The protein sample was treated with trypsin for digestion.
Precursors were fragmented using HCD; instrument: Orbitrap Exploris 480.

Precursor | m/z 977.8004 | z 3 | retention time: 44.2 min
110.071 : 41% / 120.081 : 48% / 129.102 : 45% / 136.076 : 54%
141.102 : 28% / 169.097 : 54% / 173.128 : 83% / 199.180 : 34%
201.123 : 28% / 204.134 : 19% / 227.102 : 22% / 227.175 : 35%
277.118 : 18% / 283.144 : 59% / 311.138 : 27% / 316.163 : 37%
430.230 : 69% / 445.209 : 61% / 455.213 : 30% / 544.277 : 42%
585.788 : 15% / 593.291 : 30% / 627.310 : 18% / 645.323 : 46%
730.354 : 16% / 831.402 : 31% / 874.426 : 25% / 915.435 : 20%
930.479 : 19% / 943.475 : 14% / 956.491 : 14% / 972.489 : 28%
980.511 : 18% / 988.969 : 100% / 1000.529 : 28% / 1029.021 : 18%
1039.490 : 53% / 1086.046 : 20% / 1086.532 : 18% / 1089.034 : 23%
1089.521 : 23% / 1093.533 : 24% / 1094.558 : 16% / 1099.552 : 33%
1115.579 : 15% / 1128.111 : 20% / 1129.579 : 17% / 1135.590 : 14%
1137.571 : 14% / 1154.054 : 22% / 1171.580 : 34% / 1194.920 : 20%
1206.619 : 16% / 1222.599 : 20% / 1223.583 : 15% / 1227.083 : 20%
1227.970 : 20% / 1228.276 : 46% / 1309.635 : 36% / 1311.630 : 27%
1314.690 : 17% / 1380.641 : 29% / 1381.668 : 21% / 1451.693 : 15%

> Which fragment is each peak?
204.134 (y2 +GK) | 430.230 (y4 +PE) | 593.291 (y5 +Y) | 730.354 (y6 +H) | 831.402 (y7 +T) | 930.479 (y8 +V) | 1093.533 (y9 +Y) | 1380.641 (y12 +ASE) | 1451.693 (y13 +A) | 988.969 (y18²⁺) | 1039.490 (y19²⁺ +T) | 1089.034 (y20²⁺ +V) | 1227.083 (y22²⁺ +FE) | 874.426 (y24³⁺ +PA) | 311.138 (b2 +FY) | 129.102 (y1-H2O) | 283.144 (a2) | 445.209 (int PAFE) | 455.213 (int PELD) | 544.277 (int PAFEV) | 645.323 (int PAFEVT) | 110.071 (Imm-H) | 120.081 (Imm-F) | 136.076 (Imm-Y)

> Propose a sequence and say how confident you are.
{"FYPAFEVTPELDAAASEYVTHYPEGK": "99%"}